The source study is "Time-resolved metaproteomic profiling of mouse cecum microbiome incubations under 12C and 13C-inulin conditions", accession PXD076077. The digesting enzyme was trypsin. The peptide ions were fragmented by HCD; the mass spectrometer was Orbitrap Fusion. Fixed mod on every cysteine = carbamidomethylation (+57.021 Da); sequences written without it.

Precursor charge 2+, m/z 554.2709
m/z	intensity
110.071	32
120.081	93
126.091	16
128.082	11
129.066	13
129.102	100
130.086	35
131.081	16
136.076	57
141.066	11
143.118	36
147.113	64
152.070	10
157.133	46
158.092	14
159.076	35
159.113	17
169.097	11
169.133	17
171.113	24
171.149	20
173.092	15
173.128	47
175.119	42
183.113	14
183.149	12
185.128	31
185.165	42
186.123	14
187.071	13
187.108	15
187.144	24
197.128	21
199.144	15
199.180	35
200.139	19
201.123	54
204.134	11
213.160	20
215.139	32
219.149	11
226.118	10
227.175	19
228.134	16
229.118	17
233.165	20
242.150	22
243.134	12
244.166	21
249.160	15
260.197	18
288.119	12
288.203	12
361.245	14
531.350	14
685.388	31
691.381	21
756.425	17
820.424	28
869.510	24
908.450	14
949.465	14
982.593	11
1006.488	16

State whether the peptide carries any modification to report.
No, none.

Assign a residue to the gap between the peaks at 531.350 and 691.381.
Subtraction gives 160.031, which matches the residue mass of cysteine (C) with carbamidomethylation (160.031).

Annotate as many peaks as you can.
147.113 -> y1, 260.197 -> y2, 361.245 -> y3, 531.350 -> y5, 691.381 -> y6, 820.424 -> y7, 949.465 -> y8, 1006.488 -> y9, 159.076 -> b2, 288.119 -> b3, 129.102 -> y1-H2O, 130.086 -> y1-NH3, 141.066 -> b2-H2O, 131.081 -> a2

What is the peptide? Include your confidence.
{"TGEECGLTIK": "high"}

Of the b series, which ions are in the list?
b2 and b3.